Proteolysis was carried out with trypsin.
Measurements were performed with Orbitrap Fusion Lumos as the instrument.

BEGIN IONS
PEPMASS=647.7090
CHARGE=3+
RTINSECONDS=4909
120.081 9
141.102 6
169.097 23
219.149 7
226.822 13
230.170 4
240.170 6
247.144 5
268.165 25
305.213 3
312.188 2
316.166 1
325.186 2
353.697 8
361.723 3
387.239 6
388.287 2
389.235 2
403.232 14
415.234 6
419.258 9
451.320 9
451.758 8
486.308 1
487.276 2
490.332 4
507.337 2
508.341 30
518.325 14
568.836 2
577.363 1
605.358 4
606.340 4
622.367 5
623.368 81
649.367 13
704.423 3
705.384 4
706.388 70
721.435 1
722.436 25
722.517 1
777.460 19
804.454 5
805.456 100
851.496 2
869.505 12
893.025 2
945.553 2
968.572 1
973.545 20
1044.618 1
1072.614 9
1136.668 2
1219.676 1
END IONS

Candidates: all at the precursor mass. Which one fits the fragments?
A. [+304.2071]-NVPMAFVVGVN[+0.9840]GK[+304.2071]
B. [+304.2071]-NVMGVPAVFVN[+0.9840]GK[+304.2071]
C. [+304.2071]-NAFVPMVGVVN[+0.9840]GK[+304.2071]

Result: B, [+304.2071]-NVMGVPAVFVN[+0.9840]GK[+304.2071].

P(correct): 99%
Annotation: 120.081 -> immonium F, 141.102 -> internal-PA-CO, 169.097 -> internal-PA, 219.149 -> internal-VF-CO, 247.144 -> internal-VF, 268.165 -> internal-VPA, 305.213 -> whole tag, 312.188 -> y3++, 325.186 -> internal-GVPA, 361.723 -> y4++, 415.234 -> internal-PAVF, 419.258 -> b1, 451.320 -> y1, 490.332 -> a2, 508.341 -> y2, 518.325 -> b2, 568.836 -> y8++, 605.358 -> y3-H2O, 606.340 -> y3-NH3, 623.368 -> y3, 649.367 -> b3, 704.423 -> y4-H2O, 706.388 -> b4, 722.436 -> y4, 777.460 -> a5, 805.456 -> b5, 869.505 -> y5, 945.553 -> a7, 968.572 -> y6, 973.545 -> b7, 1044.618 -> a8, 1072.614 -> b8, 1136.668 -> y8, 1219.676 -> b9